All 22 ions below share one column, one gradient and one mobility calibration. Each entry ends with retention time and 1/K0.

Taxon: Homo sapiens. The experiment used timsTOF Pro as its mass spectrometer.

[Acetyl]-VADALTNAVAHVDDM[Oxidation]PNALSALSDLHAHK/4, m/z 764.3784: 81.3 min, 1/K0 0.970
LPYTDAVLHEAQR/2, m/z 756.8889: 49.6 min, 1/K0 1.067
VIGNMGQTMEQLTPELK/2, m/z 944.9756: 72.6 min, 1/K0 1.131
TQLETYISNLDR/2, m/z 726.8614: 64.6 min, 1/K0 0.997
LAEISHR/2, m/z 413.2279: 10.1 min, 1/K0 0.766
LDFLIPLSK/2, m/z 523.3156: 81.5 min, 1/K0 0.845
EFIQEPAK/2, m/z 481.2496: 32.3 min, 1/K0 0.842
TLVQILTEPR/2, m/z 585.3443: 63.4 min, 1/K0 0.936
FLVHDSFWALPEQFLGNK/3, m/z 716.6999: 96.2 min, 1/K0 0.880
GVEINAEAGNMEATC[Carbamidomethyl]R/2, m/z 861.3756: 43.0 min, 1/K0 1.043
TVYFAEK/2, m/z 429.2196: 30.0 min, 1/K0 0.778
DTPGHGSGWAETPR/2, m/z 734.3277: 29.0 min, 1/K0 0.997
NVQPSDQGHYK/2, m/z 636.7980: 13.2 min, 1/K0 0.910
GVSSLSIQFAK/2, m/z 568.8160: 54.8 min, 1/K0 0.898
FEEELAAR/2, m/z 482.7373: 33.5 min, 1/K0 0.830
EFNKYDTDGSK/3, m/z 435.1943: 17.7 min, 1/K0 0.774
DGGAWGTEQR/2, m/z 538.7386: 24.6 min, 1/K0 0.826
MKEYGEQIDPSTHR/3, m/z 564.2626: 26.8 min, 1/K0 0.841
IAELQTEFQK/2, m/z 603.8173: 47.9 min, 1/K0 0.896
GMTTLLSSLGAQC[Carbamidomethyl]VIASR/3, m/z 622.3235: 82.7 min, 1/K0 0.898
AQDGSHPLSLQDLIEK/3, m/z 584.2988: 63.7 min, 1/K0 0.797
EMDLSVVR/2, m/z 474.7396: 46.5 min, 1/K0 0.818